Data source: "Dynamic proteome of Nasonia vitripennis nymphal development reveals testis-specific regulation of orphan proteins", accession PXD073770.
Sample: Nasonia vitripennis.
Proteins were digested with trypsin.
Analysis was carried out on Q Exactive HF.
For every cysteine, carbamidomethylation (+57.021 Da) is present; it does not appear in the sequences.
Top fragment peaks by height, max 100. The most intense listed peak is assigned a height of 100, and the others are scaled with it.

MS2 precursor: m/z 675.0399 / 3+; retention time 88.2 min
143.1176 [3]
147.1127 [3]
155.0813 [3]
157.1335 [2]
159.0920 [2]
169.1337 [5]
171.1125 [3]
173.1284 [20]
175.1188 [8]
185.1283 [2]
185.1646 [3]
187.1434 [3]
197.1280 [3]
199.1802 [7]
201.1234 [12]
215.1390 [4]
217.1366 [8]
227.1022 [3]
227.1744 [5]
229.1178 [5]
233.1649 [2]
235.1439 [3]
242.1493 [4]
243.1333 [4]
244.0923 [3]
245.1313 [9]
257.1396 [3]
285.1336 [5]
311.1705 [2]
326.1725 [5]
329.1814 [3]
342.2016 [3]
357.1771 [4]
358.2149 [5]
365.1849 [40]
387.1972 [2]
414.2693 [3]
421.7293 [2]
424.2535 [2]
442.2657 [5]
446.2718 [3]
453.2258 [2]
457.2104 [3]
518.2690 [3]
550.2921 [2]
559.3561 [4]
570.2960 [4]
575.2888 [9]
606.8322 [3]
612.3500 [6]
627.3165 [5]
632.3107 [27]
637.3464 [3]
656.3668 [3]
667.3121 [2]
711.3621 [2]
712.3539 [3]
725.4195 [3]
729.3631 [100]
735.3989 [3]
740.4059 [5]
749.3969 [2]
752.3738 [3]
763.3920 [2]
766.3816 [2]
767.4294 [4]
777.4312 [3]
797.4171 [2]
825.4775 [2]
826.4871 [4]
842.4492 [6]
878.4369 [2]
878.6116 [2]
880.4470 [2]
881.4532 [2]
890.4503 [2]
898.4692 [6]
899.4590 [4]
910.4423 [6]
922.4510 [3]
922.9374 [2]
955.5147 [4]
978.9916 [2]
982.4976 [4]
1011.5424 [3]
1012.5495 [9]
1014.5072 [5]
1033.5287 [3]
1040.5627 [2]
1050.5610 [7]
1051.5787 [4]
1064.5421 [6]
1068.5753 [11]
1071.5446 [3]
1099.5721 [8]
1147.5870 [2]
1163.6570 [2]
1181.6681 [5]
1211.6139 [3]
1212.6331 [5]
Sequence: TGLGLPEVMLGLLPGGGGTQR (0.98)
Explained intensity: 59% | Bonds covered: 12 of 20 | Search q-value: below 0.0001 | Source protein: Trifunctional enzyme subunit alpha, mitochondrial (A0A7M7GF85) | Taxon: Nasonia vitripennis
Peak assignments: 175.1188 y1 +R; 518.2690 y5; 575.2888 y6 +G; 632.3107 y7 +G; 729.3631 y8 +P; 365.1849 y8²⁺; 842.4492 y9 +L; 421.7293 y9²⁺; 1012.5495 y11 +GL; 329.1814 b4; 442.2657 b5 +L; 767.4294 b8 +PEV; 898.4692 b9 +M; 1068.5753 b11 +LG; 1181.6681 b12 +L; 387.1972 y3-NH3; 311.1705 b4-H2O; 424.2535 b5-H2O; 1050.5610 b11-H2O; 1163.6570 b12-H2O; 414.2693 a5; 143.1176 int. GL-CO; 155.0813 int. PG; 171.1125 int. GL; 199.1802 int. LL-CO; 201.1234 int. EV-CO; 217.1366 int. ML-CO; 227.1022 int. PE; 227.1744 int. LL; 229.1178 int. EV; 245.1313 int. ML; 326.1725 int. PEV; 457.2104 int. PEVM; 570.2960 int. PEVML; 627.3165 int. PEVMLG